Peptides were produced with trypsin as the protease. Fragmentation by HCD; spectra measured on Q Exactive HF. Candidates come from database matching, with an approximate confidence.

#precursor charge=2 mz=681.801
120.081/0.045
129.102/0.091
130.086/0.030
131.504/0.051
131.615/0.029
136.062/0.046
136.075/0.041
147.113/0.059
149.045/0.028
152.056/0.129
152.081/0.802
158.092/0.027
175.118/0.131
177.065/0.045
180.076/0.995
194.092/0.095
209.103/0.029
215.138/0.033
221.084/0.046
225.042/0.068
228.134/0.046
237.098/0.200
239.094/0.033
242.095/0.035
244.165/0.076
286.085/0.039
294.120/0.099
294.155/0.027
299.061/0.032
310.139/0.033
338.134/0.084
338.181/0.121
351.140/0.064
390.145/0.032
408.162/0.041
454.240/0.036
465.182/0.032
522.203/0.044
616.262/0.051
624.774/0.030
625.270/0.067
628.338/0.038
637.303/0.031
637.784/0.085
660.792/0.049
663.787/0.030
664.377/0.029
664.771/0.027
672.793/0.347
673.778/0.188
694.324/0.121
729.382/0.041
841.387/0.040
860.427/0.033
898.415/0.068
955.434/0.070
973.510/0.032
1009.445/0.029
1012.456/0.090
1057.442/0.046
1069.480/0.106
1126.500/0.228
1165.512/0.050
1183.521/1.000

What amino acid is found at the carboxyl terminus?
Arginine, R.

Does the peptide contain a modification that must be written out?
Yes. To be listed: acetylation on the N-terminus.

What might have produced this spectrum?
(+42.01)-HGGGGGGFGGGGFGSR
Certainty: probable, 85%
Other possibilities: none in contention

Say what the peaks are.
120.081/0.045 F immonium
129.102/0.091 ?
130.086/0.030 ?
131.504/0.051 ?
131.615/0.029 ?
136.062/0.046 ?
136.075/0.041 ?
147.113/0.059 ?
149.045/0.028 ?
152.056/0.129 ?
152.081/0.802 a1
158.092/0.027 y1-NH3
175.118/0.131 y1
177.065/0.045 ?
180.076/0.995 b1
194.092/0.095 ?
209.103/0.029 a2
215.138/0.033 ?
221.084/0.046 ?
225.042/0.068 ?
228.134/0.046 ?
237.098/0.200 b2
239.094/0.033 ?
242.095/0.035 ?
244.165/0.076 ?
286.085/0.039 ?
294.120/0.099 b3
294.155/0.027 ?
299.061/0.032 ?
310.139/0.033 ?
338.134/0.084 ?
338.181/0.121 ?
351.140/0.064 b4
390.145/0.032 ?
408.162/0.041 b5
454.240/0.036 ?
465.182/0.032 b6
522.203/0.044 b7
616.262/0.051 ?
624.774/0.030 ?
625.270/0.067 ?
628.338/0.038 ?
637.303/0.031 y7
637.784/0.085 ?
660.792/0.049 ?
663.787/0.030 ?
664.377/0.029 ?
664.771/0.027 ?
672.793/0.347 parent-H2O 2+
673.778/0.188 ?
694.324/0.121 y8
729.382/0.041 ?
841.387/0.040 y9
860.427/0.033 ?
898.415/0.068 y10
955.434/0.070 y11
973.510/0.032 ?
1009.445/0.029 ?
1012.456/0.090 y12
1057.442/0.046 ?
1069.480/0.106 y13
1126.500/0.228 y14
1165.512/0.050 y15-H2O
1183.521/1.000 y15